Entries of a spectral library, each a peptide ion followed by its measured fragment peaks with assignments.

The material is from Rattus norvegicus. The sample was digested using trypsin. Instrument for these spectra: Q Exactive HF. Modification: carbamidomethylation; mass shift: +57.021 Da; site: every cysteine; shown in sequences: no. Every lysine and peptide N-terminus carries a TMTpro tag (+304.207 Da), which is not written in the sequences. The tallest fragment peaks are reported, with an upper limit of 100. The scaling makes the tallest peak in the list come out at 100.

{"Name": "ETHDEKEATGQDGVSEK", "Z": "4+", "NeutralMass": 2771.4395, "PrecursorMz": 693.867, "masses": [110.071,189.087,217.082,230.170,233.180,301.114,305.215,388.288,434.257,451.320,535.306,562.352,569.304,580.363,611.990,644.369,649.384,666.395,667.395,672.364,677.380,715.406,766.463,787.391,806.422,823.484,877.463,888.439,916.433,920.500,933.458,938.511,1123.593,1188.606,1192.617,1193.623,1220.607,1224.642,1317.642,1320.741,1321.658,1348.736,1392.694,1449.784,1459.771,1471.710,1477.779,1493.741,1520.822,1530.804,1548.816,1551.771,1565.783,1568.792,1605.842,1613.842,1621.869,1631.853,1649.864,1662.859,1674.809,1679.823,1688.875,1706.886,1723.911,1771.821,1775.830,1788.828,1793.848,1806.950,1816.934,1831.857,1834.944,1834.960,1845.851,1850.860,1851.969,1904.929,1916.925,1921.943,1931.954,1949.970,1961.972,1970.963,1978.995,1988.973,2006.992,2018.957,2042.035,2060.049,2078.065,2088.044,2106.060,2157.071,2175.081,2458.198,2596.305,2599.316,2612.314,2616.328], "heights": [7,6,4,6,2,2,6,5,9,41,8,10,2,23,2,7,5,2,100,10,2,2,6,23,2,14,2,3,9,2,2,10,4,1,2,2,2,2,2,5,6,25,8,11,3,2,59,3,7,3,49,2,2,2,6,3,4,25,22,2,3,2,9,22,18,2,4,2,10,8,5,4,16,6,3,11,3,3,2,3,15,50,3,3,5,20,72,2,3,9,17,2,8,2,7,1,2,2,3,5], "annotation": ["H immonium","int. SE-28","int. SE","","","int. GQD","cleaved tag","","b1","y1","b2","y2-18","","y2","","a3","y3-18","","y3","b3","int. DEK","","y4","b4","int. DEKE","y5","","a5","b5","y6-18","","y6","y8","","","","","y9","","a6","","b6","","a7","b7-18","","b7","","a8","b8-18","b8","","","","","","a9","b9-18","b9","","","","b10-18","b10","","","","","","a11","b11-18","","b11","","","","","","","","b12-18","b12","","","a13","b13-18","b13","","","","a14","b14-18","b14","","b15-18","","","","",""]}
P(correct): 99%

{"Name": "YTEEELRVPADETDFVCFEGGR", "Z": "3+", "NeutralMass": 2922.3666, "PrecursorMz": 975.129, "masses": [120.081,175.119,230.170,289.162,468.278,698.368,725.303,759.471,824.372,827.411,860.524,947.462,956.454,971.441,1069.533,1072.632,1086.467,1171.701,1187.515,1208.611,1225.638,1296.712,1298.543,1316.558,1324.707,1431.582,1447.688,1451.703,1509.812,1599.675,1607.824,1698.743,1736.865,1792.790,1797.823,1931.166,1950.080,1952.940,1967.927,2096.972,2100.008,2199.079,2226.013,2355.057,2359.104,2456.104,2619.166,2635.224,2675.209,2691.203,2693.209,2704.197,2719.213,2722.221,2731.214,2745.217,2749.229,2762.237,2767.252,2793.241,2832.365,2879.350,2905.359,2923.373], "heights": [2,2,1,4,2,2,2,5,1,3,1,1,6,13,1,2,1,2,3,2,5,1,1,12,2,1,3,5,1,9,12,2,2,1,1,9,2,10,12,3,4,3,4,1,2,4,2,2,2,1,3,1,2,3,1,5,10,35,55,8,1,2,4,100], "annotation": ["F immonium","y1","","y3","b1","b3","y6","","y7","b4","","","b5","y8","b6","","y9","","y10","b7-17","b7","a8","y11-18","y11","b8","y12","","","","y14","b11","y15","b12","","","","","b14","y17","y18","b15","b16","y19","y20","b17","y21","","b19","b20-17","","","","","","","","","","","","","","","precursor"]}
P(correct): 99%

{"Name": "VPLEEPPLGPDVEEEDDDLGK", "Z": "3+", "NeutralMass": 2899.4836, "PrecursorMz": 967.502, "masses": [120.081,136.076,155.082,167.118,183.149,195.113,211.144,213.087,230.170,233.180,241.082,259.093,268.166,270.109,274.122,280.202,284.160,305.215,308.197,312.156,322.188,323.225,340.187,341.182,365.219,369.177,373.190,376.288,381.141,388.289,403.280,404.283,433.273,441.198,451.216,451.320,469.228,480.246,486.274,498.220,501.336,507.339,508.342,531.294,534.268,566.283,570.241,577.299,586.425,614.420,621.426,627.264,648.372,676.367,715.468,736.453,743.463,748.425,776.417,805.408,833.442,844.511,851.480,854.495,871.504,872.505,934.452,969.559,1044.366,1050.522,1063.496,1077.539,1095.550,1101.385,1151.701,1161.687,1178.526,1179.695,1206.582,1220.628,1224.593,1236.718,1291.666,1293.547,1335.625,1348.687,1348.755,1353.635,1408.577,1448.764,1452.704,1632.902,1646.770,1664.782,1721.805,1760.961,1860.035,1872.875,2010.984,2028.995], "heights": [3,2,2,2,4,2,3,9,4,2,3,4,2,9,2,3,2,8,7,4,8,3,3,6,10,3,7,13,2,2,3,79,2,4,2,14,6,3,2,3,3,2,52,2,4,3,2,14,3,16,20,2,5,4,2,14,31,2,6,6,4,8,12,5,2,100,4,9,2,5,2,3,11,2,3,2,3,11,3,5,10,7,2,3,4,9,2,10,6,3,3,1,2,6,5,2,2,2,4,35], "annotation": ["","","int. GP","int. PP-28","int. PL-28","int. PP","int. PL","int. PD","","","int. EE-18","int. EE","int. PLG","int. GPD","","","","cleaved tag","int. PPL","int. PDV","","","int. PLE","","int. PPLG","int. GPDV","","a1","","","","b1","","int. PDVE","","y1","int. PLEE","int. PLGPD","","","b2","","y2","","","int. PLEEP","int. PDVEE","int. PPLGPD","a3","b3","y3","","","","a4","y4","b4","","","","","a5","y5","b5-18","","b5","","b6","","","","y7-18","y7","","a8","b8-18","","b8","y8-18","","y8","b9","","","y9-18","","","y9","","","y10","","y12-18","y12","y13","","","","y16-18","y16"]}
P(correct): 99%